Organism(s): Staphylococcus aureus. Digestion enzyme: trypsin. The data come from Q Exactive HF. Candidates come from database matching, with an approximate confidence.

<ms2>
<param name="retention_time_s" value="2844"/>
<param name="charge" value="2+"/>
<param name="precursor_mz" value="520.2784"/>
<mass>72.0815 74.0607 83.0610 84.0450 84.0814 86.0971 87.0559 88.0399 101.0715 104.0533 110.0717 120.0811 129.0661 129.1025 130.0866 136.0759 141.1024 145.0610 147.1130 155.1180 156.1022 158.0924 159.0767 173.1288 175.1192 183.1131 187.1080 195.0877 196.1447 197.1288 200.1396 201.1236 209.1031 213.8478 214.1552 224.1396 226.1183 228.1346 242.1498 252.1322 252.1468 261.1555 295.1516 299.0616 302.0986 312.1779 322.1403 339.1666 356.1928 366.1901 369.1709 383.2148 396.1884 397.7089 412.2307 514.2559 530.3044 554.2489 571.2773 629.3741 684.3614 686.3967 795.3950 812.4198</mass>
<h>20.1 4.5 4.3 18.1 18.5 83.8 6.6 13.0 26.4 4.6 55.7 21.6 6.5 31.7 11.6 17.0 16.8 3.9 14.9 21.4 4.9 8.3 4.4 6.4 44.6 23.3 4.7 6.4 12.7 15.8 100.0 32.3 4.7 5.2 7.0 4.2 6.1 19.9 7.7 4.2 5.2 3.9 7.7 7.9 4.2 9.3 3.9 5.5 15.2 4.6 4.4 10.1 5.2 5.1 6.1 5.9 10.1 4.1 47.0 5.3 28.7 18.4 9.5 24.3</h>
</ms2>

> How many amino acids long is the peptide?
The peptide is 9 residues long.

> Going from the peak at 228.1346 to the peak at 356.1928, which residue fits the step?
The difference is 128.0582, which corresponds to glutamine (Q), residue mass 128.0586.

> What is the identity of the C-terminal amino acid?
The residue is arginine (R).

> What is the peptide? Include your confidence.
NIQIGMAHR
Posterior probability: 99%

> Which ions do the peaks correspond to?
[(84.0450, "imm Q-NH3"), (86.0971, "imm L/I"), (87.0559, "a1"), (101.0715, "imm Q"), (104.0533, "imm M"), (110.0717, "imm H"), (158.0924, "y1-NH3"), (175.1192, "y1"), (200.1396, "a2"), (209.1031, "int AH"), (214.1552, "int IQ-CO"), (228.1346, "b2"), (242.1498, "int IQ"), (295.1516, "y2-NH3"), (312.1779, "y2"), (339.1666, "b3-NH3"), (356.1928, "b3"), (366.1901, "y3-NH3"), (383.2148, "y3"), (514.2559, "y4"), (554.2489, "y5-NH3"), (571.2773, "y5"), (684.3614, "y6"), (795.3950, "y7-NH3"), (812.4198, "y7")]

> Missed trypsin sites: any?
Missed sites: 0.

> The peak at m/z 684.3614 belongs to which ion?
The annotation at m/z 684.3614 is y6, which stands for the last 6 residues (IGMAHR), charge 1+.

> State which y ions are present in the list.
y1, y2, y3, y4, y5, y6 and y7.

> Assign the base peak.
For m/z 200.1396, the assignment is a2: the first 2 residues (NI), charge 1+, minus CO.